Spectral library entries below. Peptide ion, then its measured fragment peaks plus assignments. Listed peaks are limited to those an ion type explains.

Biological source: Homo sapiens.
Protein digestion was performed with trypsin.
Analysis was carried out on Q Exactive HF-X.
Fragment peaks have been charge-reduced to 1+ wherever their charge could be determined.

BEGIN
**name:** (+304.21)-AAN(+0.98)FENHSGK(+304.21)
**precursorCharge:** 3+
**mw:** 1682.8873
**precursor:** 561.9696
110.072,100.00 "imm H"
120.081,20.08 "imm F"
207.088,4.03 "internal HS-H2O"
224.114,4.60 "internal NH-CO"
225.098,4.73 "internal HS"
252.109,5.56 "internal NH"
305.214,9.80 "whole tag"
348.257,3.09 "a1"
376.252,11.57 "b1"
447.289,6.98 "b2"
451.321,13.31 "y1"
508.342,33.47 "y2"
577.364,2.68 "y3-H2O"
595.375,46.19 "y3"
681.390,4.34 "a4"
709.385,18.52 "b4"
714.422,8.54 "y4-H2O"
732.434,11.00 "y4"
810.434,5.48 "a5"
838.428,21.36 "b5"
846.476,3.23 "y5"
924.477,6.20 "a6"
952.471,27.86 "b6"
END
Conf.: 95%

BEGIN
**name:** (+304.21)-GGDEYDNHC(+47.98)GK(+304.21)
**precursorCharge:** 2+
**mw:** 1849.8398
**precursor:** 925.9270
110.072,1.65 "imm H"
305.215,8.08 "whole tag"
362.236,3.86 "b1"
419.258,1.98 "b2"
451.320,24.34 "y1"
508.342,100.00 "y2"
534.285,15.54 "b3"
635.332,2.96 "a4"
659.336,9.07 "y3"
663.327,10.08 "b4"
796.395,1.93 "y4"
798.397,2.45 "a5"
826.391,7.11 "b5"
941.419,20.68 "b6"
1027.465,1.87 "a7"
1055.461,16.74 "b7"
1164.525,13.32 "a8"
1174.508,2.39 "b8-H2O"
1175.496,1.82 "b8-NH3"
1192.520,25.63 "b8"
END
Conf.: 90%

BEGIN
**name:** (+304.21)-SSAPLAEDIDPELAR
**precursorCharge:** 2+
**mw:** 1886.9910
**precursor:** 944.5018
112.087,3.99 "imm R-NH3"
158.093,5.81 "y1-NH3"
175.119,33.44 "y1"
227.103,4.05 "internal PE"
305.214,23.28 "whole tag"
359.241,10.20 "y3"
392.247,8.63 "b1"
479.279,4.52 "b2"
522.321,4.35 "a3"
550.317,10.86 "b3"
585.336,100.00 "y5"
760.453,4.03 "b5"
813.448,8.17 "y7"
1075.563,6.17 "b8"
1303.678,9.87 "b10"
1338.683,7.23 "y12"
END
Conf.: 99%